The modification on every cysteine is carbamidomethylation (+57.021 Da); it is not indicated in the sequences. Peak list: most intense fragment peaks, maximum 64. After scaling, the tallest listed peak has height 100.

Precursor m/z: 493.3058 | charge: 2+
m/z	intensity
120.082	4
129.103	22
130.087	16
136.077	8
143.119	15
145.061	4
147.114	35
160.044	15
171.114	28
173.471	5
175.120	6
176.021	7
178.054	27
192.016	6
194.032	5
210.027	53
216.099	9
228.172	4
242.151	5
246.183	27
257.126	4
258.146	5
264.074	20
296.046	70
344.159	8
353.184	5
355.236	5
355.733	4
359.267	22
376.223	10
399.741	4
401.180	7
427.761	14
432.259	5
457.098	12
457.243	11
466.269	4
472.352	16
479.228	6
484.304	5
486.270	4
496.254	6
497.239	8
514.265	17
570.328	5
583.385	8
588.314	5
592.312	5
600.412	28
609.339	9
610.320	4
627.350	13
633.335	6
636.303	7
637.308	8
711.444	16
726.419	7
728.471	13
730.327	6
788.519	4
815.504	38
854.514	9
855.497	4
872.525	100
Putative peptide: LGSQQIIVK
P(correct): 99%
PTMs: none | Elemental formula: C44H80N12O13 | Calculated monoisotopic mass: 984.5968 Da | Error: +0.3 ppm | Source protein: Large ribosomal subunit protein uL6 (rplF, Q1Q161) | Protein positions: 47-55 | Neutral mass: 984.597 Da | Termini: one end was not made by the enzyme | Order not shown by the fragments: none
Fragment matches: {"y(1)-18": 129.103, "y(1)-17": 130.087, "a(2)": 143.119, "internal-GS": 145.061, "y(1)": 147.114, "b(2)": 171.114, "internal-SQ": 216.099, "y(2)-18": 228.172, "internal-QI": 242.151, "y(2)": 246.183, "internal-QQ": 257.126, "b(3)": 258.146, "internal-SQQ": 344.159, "internal-QII": 355.236, "y(3)": 359.267, "y(7)-17^2": 399.741, "internal-GSQQ": 401.180, "y(8)-18^2": 427.761, "internal-SQQI": 457.243, "y(4)": 472.352, "parent-18^2": 484.304, "a(5)": 486.270, "b(5)-18": 496.254, "b(5)-17": 497.239, "b(5)": 514.265, "y(5)-17": 583.385, "y(5)": 600.412, "b(6)-18": 609.339, "b(6)-17": 610.320, "b(6)": 627.350, "y(6)-17": 711.444, "y(6)": 728.471, "y(7)": 815.504, "y(8)-18": 854.514, "y(8)-17": 855.497, "y(8)": 872.525}

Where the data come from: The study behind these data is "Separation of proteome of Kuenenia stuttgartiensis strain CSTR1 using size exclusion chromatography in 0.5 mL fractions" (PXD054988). The origin of the sample is Candidatus Kuenenia stuttgartensis. Sample details: run type: fraction series; strain: CSTR1; material: cell extract; extract: size exclusion fraction F3 (0.5 mL); fraction: F3. Proteins were subjected to digestion with trypsin. Run on Orbitrap Fusion, fragmented with HCD.